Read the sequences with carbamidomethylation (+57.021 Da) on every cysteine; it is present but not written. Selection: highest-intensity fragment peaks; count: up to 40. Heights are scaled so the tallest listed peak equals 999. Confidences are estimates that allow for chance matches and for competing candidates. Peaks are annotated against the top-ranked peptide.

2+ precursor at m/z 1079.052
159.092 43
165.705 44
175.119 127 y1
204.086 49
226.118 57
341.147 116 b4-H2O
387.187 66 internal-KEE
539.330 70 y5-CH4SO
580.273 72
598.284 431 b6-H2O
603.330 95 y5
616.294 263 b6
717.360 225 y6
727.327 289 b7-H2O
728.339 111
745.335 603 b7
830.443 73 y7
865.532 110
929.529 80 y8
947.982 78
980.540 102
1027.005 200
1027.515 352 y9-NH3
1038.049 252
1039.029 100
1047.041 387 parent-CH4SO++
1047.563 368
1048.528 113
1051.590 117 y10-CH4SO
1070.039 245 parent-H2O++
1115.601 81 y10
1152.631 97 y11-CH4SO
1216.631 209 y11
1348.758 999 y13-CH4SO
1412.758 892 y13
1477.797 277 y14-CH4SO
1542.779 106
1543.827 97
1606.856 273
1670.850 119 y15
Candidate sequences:
  EAGTKEEPVTADVINPM[Oxidation]ALR, 0.99
Molecular formula: C91H153N25O33S
Explained intensity: 74%
Bond coverage: 10 of 19
From protein: U4/U6.U5 tri-snRNP-associated protein 1 (SART1, O43290)
Residues: 143-162
Organism: Homo sapiens
Observed mass: 2156.089 Da
Order not fixed by the main ion series: E1-K5, P8-V9, A11-D12, P16-L19

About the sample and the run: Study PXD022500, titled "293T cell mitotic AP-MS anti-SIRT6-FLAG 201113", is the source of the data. Taxonomy: Homo sapiens. Protein digestion was performed with trypsin. Run on Q Exactive HF, fragmented with HCD.